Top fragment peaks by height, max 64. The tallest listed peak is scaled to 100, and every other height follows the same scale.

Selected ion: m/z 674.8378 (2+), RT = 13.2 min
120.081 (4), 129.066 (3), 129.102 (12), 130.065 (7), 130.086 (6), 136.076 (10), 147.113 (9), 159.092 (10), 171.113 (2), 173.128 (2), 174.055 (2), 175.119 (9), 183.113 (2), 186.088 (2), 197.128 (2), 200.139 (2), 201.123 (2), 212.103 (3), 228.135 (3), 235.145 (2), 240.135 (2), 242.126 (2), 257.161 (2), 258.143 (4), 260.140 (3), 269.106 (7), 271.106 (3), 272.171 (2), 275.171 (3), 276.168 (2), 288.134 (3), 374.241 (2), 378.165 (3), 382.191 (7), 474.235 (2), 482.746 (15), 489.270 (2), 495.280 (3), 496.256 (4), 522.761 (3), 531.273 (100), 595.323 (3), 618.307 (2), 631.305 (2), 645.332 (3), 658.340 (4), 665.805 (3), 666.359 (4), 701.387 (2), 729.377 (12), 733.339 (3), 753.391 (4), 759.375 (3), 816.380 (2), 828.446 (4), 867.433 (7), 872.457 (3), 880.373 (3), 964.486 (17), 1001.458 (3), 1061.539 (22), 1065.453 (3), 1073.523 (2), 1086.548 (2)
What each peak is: 175.119 [y1] | 496.256 [y4] | 595.323 [y5] | 666.359 [y6] | 753.391 [y7] | 867.433 [y8] | 964.486 [y9] | 482.746 [y9^2+] | 1061.539 [y10] | 531.273 [y10^2+] | 288.134 [b2] | 474.235 [y9-17^2+] | 522.761 [y10-17^2+] | 260.140 [a2] | 171.113 [int(AV)] | 173.128 [int(VT-28)] | 183.113 [int(VT-18)] | 201.123 [int(VT)] | 212.103 [int(PN)] | 240.135 [int(SAV-18)] | 258.143 [int(SAV)] | 136.076 [Imm-Y] | 159.092 [Imm-W]
Peptide call: WTPPNSAVTGYR
Estimated probability: 99%
PTMs: none; Formula: C61H89N17O18; Calculated monoisotopic mass: 1347.6571 Da; Intensity explained: 61%; Cleavages seen: 8 of 11; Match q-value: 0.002; Measured neutral mass: 1347.661 Da; Termini: one end was not made by the enzyme

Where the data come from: Single run from the rat cardiomyoblast cell line H9c2, labelled GA. Recorded for this sample: strain: H9c2. Digest: trypsin. The fragmentation method was HCD.